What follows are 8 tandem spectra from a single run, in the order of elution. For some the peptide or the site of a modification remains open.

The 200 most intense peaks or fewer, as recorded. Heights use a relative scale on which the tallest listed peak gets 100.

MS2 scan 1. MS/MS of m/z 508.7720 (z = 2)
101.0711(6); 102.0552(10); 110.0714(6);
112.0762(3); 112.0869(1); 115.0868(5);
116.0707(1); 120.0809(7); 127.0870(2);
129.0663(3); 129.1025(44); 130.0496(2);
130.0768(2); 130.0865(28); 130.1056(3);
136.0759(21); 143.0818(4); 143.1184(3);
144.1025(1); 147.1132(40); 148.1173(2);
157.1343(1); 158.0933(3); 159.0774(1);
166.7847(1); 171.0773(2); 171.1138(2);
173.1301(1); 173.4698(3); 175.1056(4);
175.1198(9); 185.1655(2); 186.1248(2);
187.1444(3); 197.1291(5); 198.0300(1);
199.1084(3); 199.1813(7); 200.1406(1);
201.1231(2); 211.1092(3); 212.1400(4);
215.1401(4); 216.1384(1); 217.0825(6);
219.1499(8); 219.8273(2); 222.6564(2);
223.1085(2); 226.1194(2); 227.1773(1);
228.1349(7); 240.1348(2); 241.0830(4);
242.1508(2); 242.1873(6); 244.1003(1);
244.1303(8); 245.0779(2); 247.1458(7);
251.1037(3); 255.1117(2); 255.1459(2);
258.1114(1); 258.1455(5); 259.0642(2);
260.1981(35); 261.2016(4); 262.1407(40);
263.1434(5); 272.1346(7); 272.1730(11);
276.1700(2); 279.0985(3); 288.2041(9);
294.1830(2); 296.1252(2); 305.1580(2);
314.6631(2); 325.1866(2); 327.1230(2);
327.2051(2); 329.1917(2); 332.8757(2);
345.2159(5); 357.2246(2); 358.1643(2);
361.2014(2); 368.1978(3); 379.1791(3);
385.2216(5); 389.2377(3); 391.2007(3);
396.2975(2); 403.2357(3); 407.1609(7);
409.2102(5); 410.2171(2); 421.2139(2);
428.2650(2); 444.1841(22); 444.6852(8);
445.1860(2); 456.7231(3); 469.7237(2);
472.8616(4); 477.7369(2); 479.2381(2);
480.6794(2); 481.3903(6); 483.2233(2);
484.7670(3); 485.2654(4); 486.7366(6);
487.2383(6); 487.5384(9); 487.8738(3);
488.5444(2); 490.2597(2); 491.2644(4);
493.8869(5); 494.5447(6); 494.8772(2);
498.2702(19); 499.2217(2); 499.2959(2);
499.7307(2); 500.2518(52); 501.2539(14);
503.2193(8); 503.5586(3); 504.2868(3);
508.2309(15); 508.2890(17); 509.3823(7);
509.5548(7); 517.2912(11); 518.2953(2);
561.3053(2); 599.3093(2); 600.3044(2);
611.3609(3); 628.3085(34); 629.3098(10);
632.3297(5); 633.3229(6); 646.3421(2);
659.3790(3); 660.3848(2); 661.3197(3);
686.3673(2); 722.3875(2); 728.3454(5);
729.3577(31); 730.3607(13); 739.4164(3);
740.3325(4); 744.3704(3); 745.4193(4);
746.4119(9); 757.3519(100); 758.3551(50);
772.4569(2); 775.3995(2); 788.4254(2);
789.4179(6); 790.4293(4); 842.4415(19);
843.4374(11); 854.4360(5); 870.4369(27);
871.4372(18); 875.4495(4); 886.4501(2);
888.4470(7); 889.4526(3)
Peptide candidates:
- [Formyl]-SRLDQELK 0.75
- S[Formyl]RLDQELK 0.10
Protein match: Small ribosomal subunit protein uS4 (RPS9, Q29197)
Annotated peaks under the best match:
b6	757.3519
b4	500.2518
b6 13C	758.3551
y1-H2O	129.1025
y1	147.1132
y2	260.1981
b5	628.3085
a6	729.3577
y1-NH3	130.0865
b7	870.4369
a7	842.4415
b7 13C	871.4372
b4 13C	501.2539
a6 13C	730.3607
a7 13C	843.4374
b5 13C	629.3098
imm. E	102.0552
b2	272.1346
y2-H2O	242.1873
imm. Q	101.0711
y5	632.3297
b3	385.2216
b6-NH3	740.3325
y6	745.4193
y2 13C	261.2016
b3-NH3	368.1978
b6 2+	379.1791
y3	389.2377
y4-H2O	499.2959
y1 13C	148.1173
b2-NH3	255.1117
a3	357.2246
b4-NH3	483.2233
int(QE)	258.1114
imm. R-NH3	112.0869

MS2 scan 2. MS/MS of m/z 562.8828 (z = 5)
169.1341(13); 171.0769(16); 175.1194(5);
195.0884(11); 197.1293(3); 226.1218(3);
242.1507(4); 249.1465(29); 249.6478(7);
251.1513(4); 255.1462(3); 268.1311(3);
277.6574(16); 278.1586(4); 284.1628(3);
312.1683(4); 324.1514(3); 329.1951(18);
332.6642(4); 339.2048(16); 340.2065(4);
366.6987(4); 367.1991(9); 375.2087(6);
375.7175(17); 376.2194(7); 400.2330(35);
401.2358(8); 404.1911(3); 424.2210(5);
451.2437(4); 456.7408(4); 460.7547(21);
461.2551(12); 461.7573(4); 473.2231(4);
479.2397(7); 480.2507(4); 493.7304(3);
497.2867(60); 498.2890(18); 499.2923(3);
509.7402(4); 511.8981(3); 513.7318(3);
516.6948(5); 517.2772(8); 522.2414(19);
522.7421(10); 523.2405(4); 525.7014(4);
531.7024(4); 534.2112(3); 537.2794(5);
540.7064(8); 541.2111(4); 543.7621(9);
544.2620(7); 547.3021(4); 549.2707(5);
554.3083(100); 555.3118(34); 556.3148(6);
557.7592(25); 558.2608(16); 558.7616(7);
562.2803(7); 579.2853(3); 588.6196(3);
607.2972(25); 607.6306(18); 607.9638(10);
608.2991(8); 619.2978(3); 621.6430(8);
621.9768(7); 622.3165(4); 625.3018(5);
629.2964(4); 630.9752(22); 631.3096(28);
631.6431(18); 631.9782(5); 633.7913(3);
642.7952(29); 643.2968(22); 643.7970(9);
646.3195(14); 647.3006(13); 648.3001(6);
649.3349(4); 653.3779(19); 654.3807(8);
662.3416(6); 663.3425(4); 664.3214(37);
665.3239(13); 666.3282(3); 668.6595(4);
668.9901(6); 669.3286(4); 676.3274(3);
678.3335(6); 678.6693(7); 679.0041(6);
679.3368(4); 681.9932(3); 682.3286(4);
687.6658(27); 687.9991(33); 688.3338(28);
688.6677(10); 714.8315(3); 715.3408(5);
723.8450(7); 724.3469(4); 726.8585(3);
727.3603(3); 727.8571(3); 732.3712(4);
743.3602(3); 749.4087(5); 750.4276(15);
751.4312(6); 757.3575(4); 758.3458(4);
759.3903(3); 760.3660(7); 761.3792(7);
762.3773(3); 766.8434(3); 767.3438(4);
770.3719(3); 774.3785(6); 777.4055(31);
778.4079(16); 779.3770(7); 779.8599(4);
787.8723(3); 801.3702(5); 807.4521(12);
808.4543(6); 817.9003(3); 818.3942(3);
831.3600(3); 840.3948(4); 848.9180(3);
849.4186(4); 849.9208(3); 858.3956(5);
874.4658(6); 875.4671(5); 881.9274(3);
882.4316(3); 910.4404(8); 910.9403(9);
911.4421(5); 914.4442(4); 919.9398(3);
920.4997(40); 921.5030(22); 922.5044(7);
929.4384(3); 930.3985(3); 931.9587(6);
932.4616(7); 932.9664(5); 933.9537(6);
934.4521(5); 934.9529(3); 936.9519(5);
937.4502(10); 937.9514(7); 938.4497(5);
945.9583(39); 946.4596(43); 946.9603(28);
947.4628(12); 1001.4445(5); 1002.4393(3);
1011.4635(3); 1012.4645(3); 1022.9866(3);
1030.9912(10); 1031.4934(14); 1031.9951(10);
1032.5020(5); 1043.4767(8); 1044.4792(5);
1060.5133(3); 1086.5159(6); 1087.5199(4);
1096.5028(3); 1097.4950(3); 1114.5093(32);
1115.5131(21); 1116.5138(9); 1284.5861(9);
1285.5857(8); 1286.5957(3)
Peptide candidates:
- GHNGLQGLP[Oxidation]GLAGHHGDQGAP[Oxidation]GPVGPAGPR 0.50
Annotated peaks:
y6	554.3083
y5	497.2867
b20 2+ 13C	946.4596
y10	920.4997
b20 2+	945.9583
b7	664.3214
y4	400.2330
y6 13C	555.3118
b22 3+ 13C	687.9991
b8	777.4055
y5 2+	249.1465
b22 3+ 13C2	688.3338
b20 3+ 13C	631.3096
b20 2+ 13C2	946.9603
b22 3+	687.6658
b6	607.2972
b20 3+	630.9752
y10 13C	921.5030
y10 2+	460.7547
y7	653.3779
y3	329.1951
b20 3+ 13C2	631.6431
y5 13C	498.2890
y8 2+	375.7175
int(P[Oxidation]G)	171.0769
b8 13C	778.4079
y6 2+	277.6574
y8	750.4276
b22 2+ 13C	1031.4934
b7 13C	665.3239
int(PV-CO)	169.1341
b7-NH3	647.3006
y9	807.4521
y10 2+ 13C	461.2551
b20 2+ 13C3	947.4628
b2	195.0884
b22 2+ 13C2	1031.9951
b20-NH3 2+	937.4502
b22 2+	1030.9912
b22 3+ 13C3	688.6677
int(P[Oxidation]GPV)	367.1991
b19 2+ 13C	910.9403
b19 2+	910.4404
b6 13C	608.2991
y7 13C	654.3807
y4 13C	401.2358
b5	479.2397
y5 2+ 13C	249.6478
b20-NH3 2+ 13C	937.9514
y10 13C2	922.5044
y8 2+ 13C	376.2194
b7-NH3 13C	648.3001
y6 13C2	556.3148
y9 13C	808.4543
y8 13C	751.4312
b21 3+ 13C	668.9901
b20 3+ 13C3	631.9782
b19 2+ 13C2	911.4421
a8	749.4087
y1	175.1194
int(P[Oxidation]GPVG)	424.2210
b20-NH3 2+ 13C2	938.4497
b20-H2O 2+	936.9519
b22 2+ 13C3	1032.5020
y6-NH3	537.2794
y10 2+ 13C2	461.7573
y6 2+ 13C	278.1586
b21 3+	668.6595
b21 3+ 13C2	669.3286
y3-NH3	312.1683
b7 2+	332.6642
a5	451.2437
int(LQ)	242.1507
b17 2+	817.9003
int(GPA)	226.1218
y2-NH3	255.1462
b18 2+ 13C	882.4316
y16 2+	743.3602
int(GLP[Oxidation])	284.1628
b7 13C2	666.3282
b8-H2O	759.3903
y5 13C2	499.2923
b18 2+	881.9274
b7-NH3 2+	324.1514
int(P[Oxidation]GP)	268.1311
int(PV)	197.1293

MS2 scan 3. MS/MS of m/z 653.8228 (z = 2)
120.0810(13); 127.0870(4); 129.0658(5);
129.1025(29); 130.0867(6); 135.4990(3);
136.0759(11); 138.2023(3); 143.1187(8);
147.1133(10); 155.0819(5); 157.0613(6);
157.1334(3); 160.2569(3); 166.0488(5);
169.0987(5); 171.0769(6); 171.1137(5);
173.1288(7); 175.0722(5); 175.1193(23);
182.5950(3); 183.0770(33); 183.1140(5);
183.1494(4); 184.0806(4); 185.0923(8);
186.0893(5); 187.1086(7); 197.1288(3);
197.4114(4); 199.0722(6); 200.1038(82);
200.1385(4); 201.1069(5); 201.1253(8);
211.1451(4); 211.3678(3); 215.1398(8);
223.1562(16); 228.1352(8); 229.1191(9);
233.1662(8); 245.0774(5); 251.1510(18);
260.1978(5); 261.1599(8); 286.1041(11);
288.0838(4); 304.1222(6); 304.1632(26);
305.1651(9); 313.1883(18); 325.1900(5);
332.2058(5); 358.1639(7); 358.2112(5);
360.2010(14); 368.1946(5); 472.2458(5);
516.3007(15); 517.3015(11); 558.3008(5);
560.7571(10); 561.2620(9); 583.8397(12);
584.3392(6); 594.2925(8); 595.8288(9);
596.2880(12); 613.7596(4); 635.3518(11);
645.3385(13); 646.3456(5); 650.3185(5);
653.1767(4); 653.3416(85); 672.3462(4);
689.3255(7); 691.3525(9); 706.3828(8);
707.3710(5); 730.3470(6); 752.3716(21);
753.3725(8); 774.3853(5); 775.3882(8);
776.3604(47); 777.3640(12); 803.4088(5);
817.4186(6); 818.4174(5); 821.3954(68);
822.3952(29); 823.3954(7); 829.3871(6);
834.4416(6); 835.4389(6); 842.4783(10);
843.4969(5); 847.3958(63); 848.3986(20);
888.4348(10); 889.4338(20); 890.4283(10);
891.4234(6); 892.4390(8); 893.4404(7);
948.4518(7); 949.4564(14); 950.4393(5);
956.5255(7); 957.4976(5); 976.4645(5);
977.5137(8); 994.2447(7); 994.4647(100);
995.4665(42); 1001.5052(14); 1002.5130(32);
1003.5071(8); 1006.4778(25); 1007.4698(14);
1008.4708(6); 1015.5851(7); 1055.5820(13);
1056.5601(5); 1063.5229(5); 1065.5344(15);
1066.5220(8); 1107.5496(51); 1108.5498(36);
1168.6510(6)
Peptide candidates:
- AQIFASS[Formyl]VDNAR 0.80
Annotated peaks:
y9	994.4647
b2	200.1038
y8	847.3958
y10	1107.5496
y7	776.3604
y9 13C	995.4665
y10 13C	1108.5498
b2-NH3	183.0770
y1	175.1193
y8 13C	848.3986
b3	313.1883
y3	360.2010
imm. F	120.0810
y7 13C	777.3640
y6	689.3255
y8-H2O	829.3871
b2 13C	201.1069
b2-NH3 13C	184.0806

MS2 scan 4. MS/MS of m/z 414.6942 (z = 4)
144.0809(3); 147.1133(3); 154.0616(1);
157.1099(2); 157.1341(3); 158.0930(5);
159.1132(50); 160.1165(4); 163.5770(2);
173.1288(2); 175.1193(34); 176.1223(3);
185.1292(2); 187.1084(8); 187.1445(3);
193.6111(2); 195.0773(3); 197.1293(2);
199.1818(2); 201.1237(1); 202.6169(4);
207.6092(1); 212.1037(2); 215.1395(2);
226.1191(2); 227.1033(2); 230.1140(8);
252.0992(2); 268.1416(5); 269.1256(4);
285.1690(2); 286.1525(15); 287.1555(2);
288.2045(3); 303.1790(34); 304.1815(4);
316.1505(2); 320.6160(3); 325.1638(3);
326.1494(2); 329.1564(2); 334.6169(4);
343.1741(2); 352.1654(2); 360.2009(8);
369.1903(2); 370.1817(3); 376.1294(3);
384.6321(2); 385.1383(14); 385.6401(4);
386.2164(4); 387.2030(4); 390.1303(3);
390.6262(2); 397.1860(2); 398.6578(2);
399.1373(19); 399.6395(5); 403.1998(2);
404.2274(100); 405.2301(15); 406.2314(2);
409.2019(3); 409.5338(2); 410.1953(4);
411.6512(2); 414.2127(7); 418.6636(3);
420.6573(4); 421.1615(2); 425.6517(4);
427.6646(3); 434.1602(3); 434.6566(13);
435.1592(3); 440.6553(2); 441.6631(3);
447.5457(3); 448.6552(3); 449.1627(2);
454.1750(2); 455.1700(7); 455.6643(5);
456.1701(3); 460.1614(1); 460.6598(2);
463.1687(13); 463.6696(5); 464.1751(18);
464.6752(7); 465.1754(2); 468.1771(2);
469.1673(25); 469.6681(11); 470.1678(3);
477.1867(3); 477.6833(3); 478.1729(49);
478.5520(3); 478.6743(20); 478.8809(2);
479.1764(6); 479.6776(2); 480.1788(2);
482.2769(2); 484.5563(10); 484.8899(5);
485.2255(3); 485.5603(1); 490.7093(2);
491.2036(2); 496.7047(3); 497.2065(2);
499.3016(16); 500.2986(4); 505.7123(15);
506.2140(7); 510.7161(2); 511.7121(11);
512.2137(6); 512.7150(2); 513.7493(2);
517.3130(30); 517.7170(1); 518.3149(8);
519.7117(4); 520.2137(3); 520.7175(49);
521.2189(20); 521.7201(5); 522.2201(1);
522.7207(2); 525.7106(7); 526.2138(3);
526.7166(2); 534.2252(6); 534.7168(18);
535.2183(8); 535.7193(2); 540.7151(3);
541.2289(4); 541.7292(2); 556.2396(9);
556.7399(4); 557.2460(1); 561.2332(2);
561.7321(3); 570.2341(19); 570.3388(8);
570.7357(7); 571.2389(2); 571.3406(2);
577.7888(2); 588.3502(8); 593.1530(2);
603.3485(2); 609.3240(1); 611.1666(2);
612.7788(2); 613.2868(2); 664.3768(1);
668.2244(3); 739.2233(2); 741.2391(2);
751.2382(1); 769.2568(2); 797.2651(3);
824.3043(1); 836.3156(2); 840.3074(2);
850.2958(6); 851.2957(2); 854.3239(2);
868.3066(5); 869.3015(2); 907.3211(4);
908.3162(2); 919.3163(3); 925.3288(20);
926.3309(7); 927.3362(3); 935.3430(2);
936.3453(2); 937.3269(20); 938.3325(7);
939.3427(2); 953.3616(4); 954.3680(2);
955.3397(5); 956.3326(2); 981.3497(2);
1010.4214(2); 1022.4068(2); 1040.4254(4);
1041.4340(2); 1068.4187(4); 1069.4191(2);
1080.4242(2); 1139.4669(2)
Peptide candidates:
- SVEDAQEASLALTQR, carrying a calcium ion in place of two protons (+37.947 Da) at an undetermined site 0.90
Annotated peaks:
y3	404.2274
a2	159.1132
y2	303.1790
y1	175.1193
y4	517.3130
b9-H2O	937.3269
y4-H2O	499.3016
y3 13C	405.2301
y2-NH3	286.1525
int(TQ)	230.1140
y5	588.3502
b2	187.1084
y4 13C	518.3149
y5-H2O	570.3388
b9-H2O 13C	938.3325
b8-H2O	850.2958
b8	868.3066
b9	955.3397
y1-NH3	158.0930
y2 13C	304.1815
y3-NH3	387.2030
y3-H2O	386.2164
a2 13C	160.1165
precursor-H2O 4+	410.1953
y3 2+	202.6169
a10	1040.4254
b10	1068.4187
b6	668.2244
b7	797.2651
y1 13C	176.1223
int(LA-CO)	157.1341
a9	927.3362
int(LT-CO)	187.1445
int(LA)	185.1292
int(LT)	215.1395
y3 13C2	406.2314
int(LT-H2O)	197.1293
int(SL-CO)	173.1288
b11	1139.4669
b8-H2O 13C	851.2957
b10 13C	1069.4191
b9-H2O 13C2	939.3427
y5-H2O 13C	571.3406
a10 13C	1041.4340
y3-H2O 2+	193.6111
int(TQ-H2O)	212.1037
y2-H2O	285.1690
a8	840.3074
b3	316.1505
y2-NH3 13C	287.1555
y1-H2O	157.1099
int(SL)	201.1237

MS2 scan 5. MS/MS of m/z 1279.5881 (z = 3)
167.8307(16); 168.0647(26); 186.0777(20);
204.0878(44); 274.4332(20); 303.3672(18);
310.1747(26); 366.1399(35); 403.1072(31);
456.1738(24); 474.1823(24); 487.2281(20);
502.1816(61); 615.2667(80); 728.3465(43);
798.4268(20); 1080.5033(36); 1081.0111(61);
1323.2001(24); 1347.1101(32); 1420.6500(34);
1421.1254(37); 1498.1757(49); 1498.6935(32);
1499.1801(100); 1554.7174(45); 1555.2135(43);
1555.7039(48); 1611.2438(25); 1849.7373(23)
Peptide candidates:
- DGDDVIIIGVFNSESDPAYQQYQDAANSLREDYK via the M+1 peak 0.60
Annotated peaks:
b6	615.2667
y18 2+ 13C	1081.0111
b5	502.1816
y26 2+	1498.1757
y27 2+ 13C2	1555.7039
y27 2+	1554.7174
b7	728.3465
y27 2+ 13C	1555.2135
y18 2+	1080.5033
b4	403.1072
y2	310.1747
y28 2+	1611.2438
a5	474.1823

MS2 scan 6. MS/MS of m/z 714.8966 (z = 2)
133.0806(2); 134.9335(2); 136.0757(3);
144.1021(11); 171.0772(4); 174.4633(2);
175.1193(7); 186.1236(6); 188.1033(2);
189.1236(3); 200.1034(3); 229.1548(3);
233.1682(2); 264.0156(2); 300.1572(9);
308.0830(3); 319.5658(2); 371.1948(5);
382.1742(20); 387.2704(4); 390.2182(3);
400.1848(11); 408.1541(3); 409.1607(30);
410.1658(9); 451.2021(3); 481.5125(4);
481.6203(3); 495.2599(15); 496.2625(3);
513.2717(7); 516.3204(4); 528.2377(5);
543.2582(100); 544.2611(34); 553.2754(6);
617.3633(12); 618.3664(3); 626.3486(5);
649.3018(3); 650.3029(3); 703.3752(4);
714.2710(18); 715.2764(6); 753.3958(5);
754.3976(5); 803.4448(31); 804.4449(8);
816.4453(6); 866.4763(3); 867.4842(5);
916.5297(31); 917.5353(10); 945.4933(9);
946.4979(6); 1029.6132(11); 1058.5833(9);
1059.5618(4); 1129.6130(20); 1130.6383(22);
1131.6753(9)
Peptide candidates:
- [Formyl]-AAQTLLWTELVR 0.85
Theoretical neutral mass: 1427.7773 Da | Precursor error: +1.0 ppm | Order not fixed by the main ion series: A1-A2, Q3-T4, L10-V11
Annotated peaks:
y7	916.5297
y6	803.4448
b4-H2O	382.1742
b5-H2O	495.2599
y5	617.3633
b4	400.1848
y8	1029.6132
y7 13C	917.5353
y6 13C	804.4449
b5	513.2717
y1	175.1193
b6	626.3486
y4	516.3204
b2	171.0772
y3	387.2704
y5 13C	618.3664
b5-H2O 13C	496.2625

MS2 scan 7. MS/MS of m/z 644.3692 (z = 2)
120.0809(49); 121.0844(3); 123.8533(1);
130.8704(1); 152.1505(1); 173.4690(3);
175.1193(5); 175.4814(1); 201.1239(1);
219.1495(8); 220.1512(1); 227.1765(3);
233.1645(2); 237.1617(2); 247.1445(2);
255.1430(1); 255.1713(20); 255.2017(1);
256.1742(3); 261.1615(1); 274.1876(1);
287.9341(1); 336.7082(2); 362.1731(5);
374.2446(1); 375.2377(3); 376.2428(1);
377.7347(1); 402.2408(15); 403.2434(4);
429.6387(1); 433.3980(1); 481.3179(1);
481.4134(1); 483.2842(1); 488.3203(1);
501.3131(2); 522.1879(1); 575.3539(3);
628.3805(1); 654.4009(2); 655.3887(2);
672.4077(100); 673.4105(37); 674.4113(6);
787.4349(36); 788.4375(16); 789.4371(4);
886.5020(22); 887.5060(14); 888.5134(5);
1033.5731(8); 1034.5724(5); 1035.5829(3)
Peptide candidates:
- [Formyl]-ILFVDPSLTVR 0.90
Theoretical neutral mass: 1286.7234 Da | Precursor error: +0.3 ppm | Order not fixed by the main ion series: I1-L2
Annotated peaks:
y6	672.4077
imm. F	120.0809
y6 13C	673.4105
y7	787.4349
y8	886.5020
b2	255.1713
y7 13C	788.4375
b3	402.2408
y8 13C	887.5060
y9	1033.5731
int(FV-CO)	219.1495
y6 13C2	674.4113
y9 13C	1034.5724
y8 13C2	888.5134
int(FVD)	362.1731
y1	175.1193
b3 13C	403.2434
y7 13C2	789.4371
imm. F 13C	121.0844
b2 13C	256.1742
y3	375.2377
y5	575.3539
y9 13C2	1035.5829
a2	227.1765
y6-NH3	655.3887
y6-H2O	654.4009
y6 2+	336.7082
int(FV)	247.1445
b4	501.3131
int(LF-CO)	233.1645
b2-H2O	237.1617
a3	374.2446
int(SL)	201.1239
y2	274.1876
int(LF)	261.1615
y4	488.3203
y3 13C	376.2428
int(FV-CO) 13C	220.1512

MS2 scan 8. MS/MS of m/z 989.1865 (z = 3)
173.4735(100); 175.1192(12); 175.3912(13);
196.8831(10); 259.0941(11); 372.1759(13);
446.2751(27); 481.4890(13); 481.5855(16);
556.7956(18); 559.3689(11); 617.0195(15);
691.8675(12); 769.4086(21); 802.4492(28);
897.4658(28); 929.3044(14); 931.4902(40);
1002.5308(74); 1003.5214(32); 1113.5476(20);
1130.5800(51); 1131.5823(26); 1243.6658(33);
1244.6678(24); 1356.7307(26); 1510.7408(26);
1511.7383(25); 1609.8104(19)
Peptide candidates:
- [Formyl]-KLEEQLQGGQIEEVILQAENELSLAR 0.35
Annotated peaks:
y9	1002.5308
y10	1130.5800
y8	931.4902
y11	1243.6658
b7	897.4658
y7	802.4492
y4	446.2751
b13	1510.7408
y10 13C	1131.5823
y12	1356.7307
b13 13C	1511.7383
y11 13C	1244.6678
b6	769.4086
y10-NH3	1113.5476
b14	1609.8104
y10-H2O 2+	556.7956
int(LEE)	372.1759
y1	175.1192
int(EE)	259.0941

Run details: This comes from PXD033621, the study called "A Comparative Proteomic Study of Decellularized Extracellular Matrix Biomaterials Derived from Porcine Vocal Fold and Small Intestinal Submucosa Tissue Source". The material is from Sus scrofa. Conditions of this sample: material: vocal fold; treatment: decellularized. Peptides were generated by digestion with trypsin. The mass spectrometer was Orbitrap Fusion.